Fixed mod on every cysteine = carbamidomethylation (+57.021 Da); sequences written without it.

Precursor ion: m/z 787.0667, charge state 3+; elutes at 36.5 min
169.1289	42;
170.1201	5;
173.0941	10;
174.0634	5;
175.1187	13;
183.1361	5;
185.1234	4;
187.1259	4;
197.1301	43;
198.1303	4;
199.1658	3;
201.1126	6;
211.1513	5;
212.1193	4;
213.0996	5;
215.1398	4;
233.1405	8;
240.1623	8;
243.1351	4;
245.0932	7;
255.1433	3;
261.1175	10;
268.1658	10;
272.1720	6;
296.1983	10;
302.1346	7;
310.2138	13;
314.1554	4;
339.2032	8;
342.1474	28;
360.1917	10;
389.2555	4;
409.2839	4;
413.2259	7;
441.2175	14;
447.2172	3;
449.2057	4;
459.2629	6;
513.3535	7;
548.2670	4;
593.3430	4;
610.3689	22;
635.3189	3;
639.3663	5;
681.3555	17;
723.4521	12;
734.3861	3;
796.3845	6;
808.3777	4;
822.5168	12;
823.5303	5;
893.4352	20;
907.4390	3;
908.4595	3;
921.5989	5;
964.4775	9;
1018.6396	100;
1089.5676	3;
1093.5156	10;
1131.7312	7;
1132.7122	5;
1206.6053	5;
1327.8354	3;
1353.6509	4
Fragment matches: y7+ at 893.4352; y5+ at 681.3555; y1+ at 175.1187; b2+ at 173.0941; y9+ at 1093.5156; y8+ at 964.4775; b3+ at 302.1346; y6+ at 796.3845; y10+ at 1206.6053; y3+ at 389.2555; b5+ at 548.2670; b4+ at 449.2057; y11+ at 1353.6509; b7+ at 808.3777; y7++ at 447.2172; b8+ at 907.4390
ID: TAEFVPYVVFIEAPDYETLR (confident)
PTMs: none
Formula: C112H163N23O33
Error: -0.0 ppm
Explained intensity: 20%
Bonds covered: 15 of 19
From protein: MAGUK p55 subfamily member 2 (Mpp2, Q9WV34)
Precursor neutral mass: 2358.178 Da
Order not fixed by the main ion series: T1-A2, P6-Y7, Y16-E17, T18-L19

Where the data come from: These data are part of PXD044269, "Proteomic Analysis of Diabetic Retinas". Sample source (organism): Mus musculus. The study asks how diabetes changes the retinal proteome and O-glycoproteome in mice. Retinas from streptozotocin-induced diabetic and vehicle-treated control mice were taken 12 weeks after injection and analysed by global GeLC-MS/MS proteomics, with a separate O-glycan enriched workflow. Sample details: strain: C57BL/6J; material: retina; extract: global proteome (no glycan enrichment). Peptides were produced with trypsin as the protease. The instrument in this experiment was LTQ Orbitrap Velos.